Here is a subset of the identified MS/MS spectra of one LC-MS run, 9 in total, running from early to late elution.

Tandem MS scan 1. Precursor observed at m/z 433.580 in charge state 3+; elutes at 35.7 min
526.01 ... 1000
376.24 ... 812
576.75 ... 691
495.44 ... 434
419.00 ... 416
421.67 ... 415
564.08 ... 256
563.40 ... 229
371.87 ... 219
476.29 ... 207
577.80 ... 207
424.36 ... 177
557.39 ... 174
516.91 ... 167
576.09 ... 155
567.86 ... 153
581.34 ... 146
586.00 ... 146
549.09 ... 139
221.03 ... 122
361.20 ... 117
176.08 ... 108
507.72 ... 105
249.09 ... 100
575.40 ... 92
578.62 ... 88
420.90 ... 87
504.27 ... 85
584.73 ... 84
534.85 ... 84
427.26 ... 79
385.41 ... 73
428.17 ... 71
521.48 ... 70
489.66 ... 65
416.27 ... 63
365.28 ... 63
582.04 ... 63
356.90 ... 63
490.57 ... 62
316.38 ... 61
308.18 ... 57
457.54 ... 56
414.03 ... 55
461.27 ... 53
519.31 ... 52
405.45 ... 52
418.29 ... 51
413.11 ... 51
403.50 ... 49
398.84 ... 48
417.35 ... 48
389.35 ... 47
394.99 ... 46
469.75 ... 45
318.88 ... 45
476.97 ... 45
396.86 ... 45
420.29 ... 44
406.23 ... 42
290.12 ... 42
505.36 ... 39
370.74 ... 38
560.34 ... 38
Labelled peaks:
  221.03 a2+
  249.09 b2+
  361.20 y3+
  461.27 b4+
  476.29 y8++
  526.01 y9++
  576.75 b10++ or y10++
Suggested sequence: FTVLRSPHVDK
Conf.: 0.99

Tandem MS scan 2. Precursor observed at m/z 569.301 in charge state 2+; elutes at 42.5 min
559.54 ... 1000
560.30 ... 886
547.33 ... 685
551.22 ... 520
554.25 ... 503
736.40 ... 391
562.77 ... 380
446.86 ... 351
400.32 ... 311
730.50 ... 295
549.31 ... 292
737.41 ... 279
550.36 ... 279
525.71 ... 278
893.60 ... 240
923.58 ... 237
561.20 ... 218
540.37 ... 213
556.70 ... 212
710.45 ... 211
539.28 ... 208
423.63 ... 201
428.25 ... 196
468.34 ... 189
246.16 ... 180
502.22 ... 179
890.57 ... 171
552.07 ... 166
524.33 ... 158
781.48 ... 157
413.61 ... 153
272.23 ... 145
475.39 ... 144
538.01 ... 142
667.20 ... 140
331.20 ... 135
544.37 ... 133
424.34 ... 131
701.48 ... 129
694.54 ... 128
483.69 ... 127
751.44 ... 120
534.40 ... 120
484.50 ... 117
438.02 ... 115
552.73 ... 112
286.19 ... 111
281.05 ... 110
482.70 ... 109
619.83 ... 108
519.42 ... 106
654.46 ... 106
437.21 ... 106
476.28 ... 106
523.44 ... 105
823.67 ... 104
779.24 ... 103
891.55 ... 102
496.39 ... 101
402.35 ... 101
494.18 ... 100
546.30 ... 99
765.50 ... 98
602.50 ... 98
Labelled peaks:
  286.19 b3+
  437.21 y3+
  524.33 y4+
  694.54 y6+
  701.48 b8+
  781.48 y7+
  923.58 y9+
Suggested sequence: TLAASGISDFR
Conf.: 0.90

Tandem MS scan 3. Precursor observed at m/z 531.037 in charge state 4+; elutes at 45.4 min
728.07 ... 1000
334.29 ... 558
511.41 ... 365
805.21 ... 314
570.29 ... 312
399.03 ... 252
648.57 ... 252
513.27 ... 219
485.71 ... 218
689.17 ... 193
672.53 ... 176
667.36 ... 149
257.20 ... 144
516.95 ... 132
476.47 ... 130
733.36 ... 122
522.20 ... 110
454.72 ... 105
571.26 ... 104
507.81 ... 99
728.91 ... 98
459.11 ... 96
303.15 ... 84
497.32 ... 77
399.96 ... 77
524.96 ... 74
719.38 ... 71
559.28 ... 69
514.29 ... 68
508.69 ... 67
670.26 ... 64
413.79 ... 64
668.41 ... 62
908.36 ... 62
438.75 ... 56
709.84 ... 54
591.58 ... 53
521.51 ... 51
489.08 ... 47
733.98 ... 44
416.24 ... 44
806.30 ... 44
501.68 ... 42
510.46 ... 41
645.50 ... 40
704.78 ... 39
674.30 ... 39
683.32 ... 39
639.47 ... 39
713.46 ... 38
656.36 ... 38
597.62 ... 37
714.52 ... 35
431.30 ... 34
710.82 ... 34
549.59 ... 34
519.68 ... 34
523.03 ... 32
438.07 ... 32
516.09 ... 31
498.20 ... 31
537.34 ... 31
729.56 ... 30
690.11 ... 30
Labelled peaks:
  257.20 y5++
  303.15 y3+
  334.29 y7++
  399.03 b11+++ or y4-NH3+
  416.24 y4+
  485.71 b13+++
  513.27 y5+
  514.29 y5+ iso1
  570.29 y6+
  571.26 y6+ iso1
  648.57 y12++
  656.36 b6+
  667.36 y7+
  668.41 y7+ iso1
  713.46 b7+
  728.07 b13++
  733.36 y14++
  805.21 b15++
Suggested sequence: LGREAEGLDRPPYPGPLGAR
Conf.: 0.99

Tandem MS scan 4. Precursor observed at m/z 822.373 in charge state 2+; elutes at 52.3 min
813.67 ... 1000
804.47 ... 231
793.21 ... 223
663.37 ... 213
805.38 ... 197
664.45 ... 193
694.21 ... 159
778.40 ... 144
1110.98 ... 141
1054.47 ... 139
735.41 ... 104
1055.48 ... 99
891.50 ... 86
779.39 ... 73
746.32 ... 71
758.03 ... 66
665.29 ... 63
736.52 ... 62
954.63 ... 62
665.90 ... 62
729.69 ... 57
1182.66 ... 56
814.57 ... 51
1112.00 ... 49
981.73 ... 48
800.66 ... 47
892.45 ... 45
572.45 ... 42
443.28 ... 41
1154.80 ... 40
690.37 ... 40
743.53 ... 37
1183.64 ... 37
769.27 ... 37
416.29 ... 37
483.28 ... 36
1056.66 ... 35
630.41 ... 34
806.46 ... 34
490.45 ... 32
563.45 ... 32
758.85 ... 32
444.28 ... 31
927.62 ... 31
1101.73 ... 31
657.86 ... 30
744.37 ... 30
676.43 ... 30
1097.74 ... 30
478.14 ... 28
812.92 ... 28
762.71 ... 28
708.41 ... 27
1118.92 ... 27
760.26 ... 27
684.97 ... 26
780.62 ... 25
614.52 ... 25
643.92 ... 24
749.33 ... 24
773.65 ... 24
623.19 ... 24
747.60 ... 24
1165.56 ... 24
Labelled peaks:
  443.28 y3+
  663.37 y5+
  694.21 y11++
  735.41 b7-H2O+
  736.52 b7-H2O+ iso1
  778.40 y6+
  779.39 y6+ iso1
  813.67 prec-H2O++
  891.50 y7+
  892.45 y7+ iso1
  1054.47 y8+
  1055.48 y8+ iso1
  1165.56 y9-NH3+
  1182.66 y9+
Suggested sequence: EGAGFQYLDGYMHR
Conf.: 0.99

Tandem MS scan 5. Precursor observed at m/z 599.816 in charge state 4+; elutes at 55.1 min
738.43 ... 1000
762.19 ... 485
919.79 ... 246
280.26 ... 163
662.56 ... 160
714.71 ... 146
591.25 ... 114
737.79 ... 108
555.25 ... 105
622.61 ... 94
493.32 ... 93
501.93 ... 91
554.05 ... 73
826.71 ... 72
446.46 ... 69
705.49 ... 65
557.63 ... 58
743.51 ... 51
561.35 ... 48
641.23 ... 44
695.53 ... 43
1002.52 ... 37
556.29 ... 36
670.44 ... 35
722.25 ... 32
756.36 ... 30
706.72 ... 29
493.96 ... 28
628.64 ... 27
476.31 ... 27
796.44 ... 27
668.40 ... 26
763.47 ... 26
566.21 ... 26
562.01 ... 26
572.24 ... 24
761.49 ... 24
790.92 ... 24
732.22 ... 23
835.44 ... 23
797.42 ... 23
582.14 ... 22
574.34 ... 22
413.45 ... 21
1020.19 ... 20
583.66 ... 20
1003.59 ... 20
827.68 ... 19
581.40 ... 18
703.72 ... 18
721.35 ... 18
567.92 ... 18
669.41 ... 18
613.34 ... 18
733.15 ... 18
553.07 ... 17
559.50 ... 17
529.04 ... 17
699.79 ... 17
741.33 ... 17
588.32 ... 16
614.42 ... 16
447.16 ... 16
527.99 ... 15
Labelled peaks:
  280.26 y4++
  476.31 b5+
  493.32 y8++
  714.71 y18+++
  738.43 y19+++
  919.79 b17++
Suggested sequence: LAAGYEAIRDVHDLPTDLRDR
Conf.: 0.95

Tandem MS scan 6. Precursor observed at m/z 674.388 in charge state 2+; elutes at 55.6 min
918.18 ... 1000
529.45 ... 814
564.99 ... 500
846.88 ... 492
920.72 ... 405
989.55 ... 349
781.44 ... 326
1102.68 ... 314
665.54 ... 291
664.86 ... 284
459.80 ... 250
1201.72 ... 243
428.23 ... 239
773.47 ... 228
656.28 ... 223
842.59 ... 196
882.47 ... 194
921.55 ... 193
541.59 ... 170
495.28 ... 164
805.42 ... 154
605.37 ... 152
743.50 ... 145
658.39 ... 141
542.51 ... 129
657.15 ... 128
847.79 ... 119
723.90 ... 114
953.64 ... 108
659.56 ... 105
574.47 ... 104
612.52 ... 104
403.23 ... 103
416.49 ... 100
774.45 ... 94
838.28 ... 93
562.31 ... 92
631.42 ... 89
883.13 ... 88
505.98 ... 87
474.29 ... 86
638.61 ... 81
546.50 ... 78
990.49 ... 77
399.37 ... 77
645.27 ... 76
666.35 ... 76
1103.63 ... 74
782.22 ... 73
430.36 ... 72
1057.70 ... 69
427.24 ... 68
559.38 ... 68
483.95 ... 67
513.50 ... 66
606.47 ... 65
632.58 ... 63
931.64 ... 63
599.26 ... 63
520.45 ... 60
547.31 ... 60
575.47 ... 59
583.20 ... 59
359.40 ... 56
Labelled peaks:
  359.40 y3+
  403.23 b7++
  430.36 y4+
  459.80 b8++
  495.28 b9++
  605.37 b5+
  606.47 b5+ iso1
  665.54 prec-H2O++
  743.50 y7+
  805.42 b7+
  989.55 b9+
  990.49 b9+ iso1
  1102.68 b10+
  1103.63 b10+ iso1
  1201.72 b11+
Suggested sequence: RYAVDEALALVK
Conf.: 0.98

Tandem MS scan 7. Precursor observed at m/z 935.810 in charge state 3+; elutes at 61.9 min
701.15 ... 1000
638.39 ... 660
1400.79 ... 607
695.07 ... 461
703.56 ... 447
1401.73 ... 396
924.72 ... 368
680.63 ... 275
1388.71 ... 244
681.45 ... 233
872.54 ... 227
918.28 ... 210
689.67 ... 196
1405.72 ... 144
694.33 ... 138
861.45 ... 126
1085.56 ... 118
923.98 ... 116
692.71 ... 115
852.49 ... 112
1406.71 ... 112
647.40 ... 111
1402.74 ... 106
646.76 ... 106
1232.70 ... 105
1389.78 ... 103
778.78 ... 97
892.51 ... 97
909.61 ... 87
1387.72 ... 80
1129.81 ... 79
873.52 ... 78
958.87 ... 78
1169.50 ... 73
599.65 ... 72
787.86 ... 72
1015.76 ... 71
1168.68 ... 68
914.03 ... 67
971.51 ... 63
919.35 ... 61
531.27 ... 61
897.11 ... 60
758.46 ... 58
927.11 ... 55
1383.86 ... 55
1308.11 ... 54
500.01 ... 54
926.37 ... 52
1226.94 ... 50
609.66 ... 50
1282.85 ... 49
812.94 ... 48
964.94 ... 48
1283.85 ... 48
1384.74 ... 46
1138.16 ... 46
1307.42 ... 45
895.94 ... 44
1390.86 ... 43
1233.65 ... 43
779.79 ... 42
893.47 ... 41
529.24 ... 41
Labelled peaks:
  531.27 y4+
  646.76 b12++
  694.33 b13-H2O++
  701.15 y12++
  703.56 b13++
  758.46 y6+
  872.54 y7+
  873.52 y7+ iso1
  895.94 y16++
  918.28 b17++
  971.51 y8+
  1085.56 y9+
  1138.16 b21++
  1168.68 y21++
  1232.70 y10+
  1233.65 y10+ iso1
  1282.85 y23++
  1387.72 b13-H2O+
  1388.71 b13-NH3+
  1389.78 b13-NH3+ iso1
  1400.79 y12+
  1401.73 y12+ iso1
  1405.72 b13+
  1406.71 b13+ iso1
Suggested sequence: QLLDHAAEHGYGIPAFNVNNLEQVR
Conf.: 0.99

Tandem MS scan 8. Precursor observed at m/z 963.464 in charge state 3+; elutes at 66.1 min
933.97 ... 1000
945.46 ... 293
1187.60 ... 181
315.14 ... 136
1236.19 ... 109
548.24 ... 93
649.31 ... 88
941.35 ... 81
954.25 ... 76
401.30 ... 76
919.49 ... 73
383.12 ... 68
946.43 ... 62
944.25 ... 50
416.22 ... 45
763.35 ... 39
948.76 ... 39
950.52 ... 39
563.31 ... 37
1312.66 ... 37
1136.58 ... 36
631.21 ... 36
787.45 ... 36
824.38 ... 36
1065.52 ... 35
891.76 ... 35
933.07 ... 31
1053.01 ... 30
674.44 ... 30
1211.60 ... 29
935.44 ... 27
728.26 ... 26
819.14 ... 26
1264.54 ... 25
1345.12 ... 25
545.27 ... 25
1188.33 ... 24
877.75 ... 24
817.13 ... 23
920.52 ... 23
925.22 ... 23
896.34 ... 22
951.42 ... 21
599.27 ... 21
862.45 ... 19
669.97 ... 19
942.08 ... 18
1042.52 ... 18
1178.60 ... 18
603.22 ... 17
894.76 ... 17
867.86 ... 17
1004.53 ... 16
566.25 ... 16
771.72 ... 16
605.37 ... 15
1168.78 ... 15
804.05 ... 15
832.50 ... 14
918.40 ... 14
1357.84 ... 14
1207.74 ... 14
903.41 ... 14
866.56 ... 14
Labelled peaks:
  545.27 y4+
  674.44 y5+
  787.45 y6+
  819.14 y14++
  950.52 y7+
  951.42 y7+ iso1
  1053.01 y18++
  1065.52 y8+
  1136.58 y9+
  1187.60 y21++
  1236.19 b22++
  1264.54 y11+
  1312.66 y23++
Suggested sequence: YTSYPTAPHFSPQFGAADYIEQLER
Conf.: 0.99

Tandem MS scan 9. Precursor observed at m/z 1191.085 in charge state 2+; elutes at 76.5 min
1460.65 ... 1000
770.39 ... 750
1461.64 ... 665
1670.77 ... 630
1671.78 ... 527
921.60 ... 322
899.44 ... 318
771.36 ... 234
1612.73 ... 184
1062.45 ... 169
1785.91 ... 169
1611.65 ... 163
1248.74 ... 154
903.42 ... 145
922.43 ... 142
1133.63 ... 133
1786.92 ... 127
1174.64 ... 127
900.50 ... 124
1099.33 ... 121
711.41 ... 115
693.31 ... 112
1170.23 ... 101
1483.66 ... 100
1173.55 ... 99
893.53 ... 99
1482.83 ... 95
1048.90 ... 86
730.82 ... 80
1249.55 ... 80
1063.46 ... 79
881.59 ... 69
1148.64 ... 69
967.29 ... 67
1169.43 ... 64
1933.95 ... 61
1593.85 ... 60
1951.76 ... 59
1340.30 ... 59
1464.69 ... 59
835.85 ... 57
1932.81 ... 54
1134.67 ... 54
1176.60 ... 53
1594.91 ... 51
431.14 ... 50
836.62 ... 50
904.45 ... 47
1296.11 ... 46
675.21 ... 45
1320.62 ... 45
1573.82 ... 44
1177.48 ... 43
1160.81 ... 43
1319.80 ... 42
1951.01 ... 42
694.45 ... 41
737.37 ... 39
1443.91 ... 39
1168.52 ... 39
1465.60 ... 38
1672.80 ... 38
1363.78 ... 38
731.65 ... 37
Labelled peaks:
  693.31 b6-H2O+
  694.45 b6-H2O+ iso1
  711.41 b6+
  730.82 y11++
  770.39 y6+
  771.36 y6+ iso1
  835.85 y13++
  881.59 y7-H2O+
  893.53 a8+ or y14++
  899.44 y7+
  900.50 y7+ iso1
  903.42 b8-H2O+
  904.45 b8-H2O+ iso1
  921.60 b8+
  922.43 b8+ iso1
  1048.90 y16++
  1062.45 y8+
  1063.46 y8+ iso1
  1099.33 y17++
  1133.63 b10+
  1248.74 y9+
  1249.55 y9+ iso1
  1319.80 b11+
  1363.78 y10+
  1460.65 y11+
  1461.64 y11+ iso1
  1464.69 b12-H2O+
  1465.60 b12-H2O+ iso1
  1482.83 b12+
  1483.66 b12+ iso1
  1573.82 y12+
  1593.85 b13-H2O+
  1594.91 b13-H2O+ iso1
  1611.65 b13+
  1612.73 b13+ iso1
  1670.77 y13+
  1671.78 y13+ iso1
  1785.91 y14+
  1786.92 y14+ iso1
  1951.01 b16+
Suggested sequence: LATYFDPLPDWYEPLEQQR
Conf.: 0.99

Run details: Biological source: Acidithiobacillus caldus. Acetone-precipitated proteins dissolved in urea/thiourea, reduced with DTT, alkylated with iodoacetamide, digested with LysC then trypsin, desalted on STAGE tips; nano-LC with a 180 min gradient, Orbitrap MS/MS, positive mode, data-dependent acquisition. Sample details: strain: DSM 8584; genome: GCF_000175575.2; setting: axenic continuous culture, 38 °C; medium: Mackintosh basal salt medium with 5 mM potassium tetrathionate, pH 2.0. Cleaved with trypsin. The spectra come from LTQ Orbitrap Elite, and fragmentation was by CID. Low-resolution MS/MS; allow 0.5 m/z on fragment masses.